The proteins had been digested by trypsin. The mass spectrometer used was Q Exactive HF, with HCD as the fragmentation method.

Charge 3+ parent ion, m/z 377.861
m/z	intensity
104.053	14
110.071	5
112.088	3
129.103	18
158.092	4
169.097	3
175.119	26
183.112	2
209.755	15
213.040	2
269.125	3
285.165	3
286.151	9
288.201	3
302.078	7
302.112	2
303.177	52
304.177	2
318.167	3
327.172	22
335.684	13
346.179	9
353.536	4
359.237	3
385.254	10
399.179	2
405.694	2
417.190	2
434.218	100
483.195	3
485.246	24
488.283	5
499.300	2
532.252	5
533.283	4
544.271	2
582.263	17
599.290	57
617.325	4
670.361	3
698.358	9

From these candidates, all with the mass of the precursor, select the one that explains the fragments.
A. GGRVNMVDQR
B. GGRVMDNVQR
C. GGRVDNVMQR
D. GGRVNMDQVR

It's C: GGRVDNVMQR. Match counts for b and y ions: 2 for A, 2 for B, 7 for C and 1 for D.

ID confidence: near certain, 99%
Peak annotations: 175.119 y1; 303.177 y2; 434.218 y3; 533.283 y4; 485.246 b5; 599.290 b6; 698.358 b7; 158.092 y1-17; 285.165 y2-18; 286.151 y2-17; 417.190 y3-17; 582.263 b6-17; 670.361 a7; 104.053 Imm-M; 112.088 Imm-R-17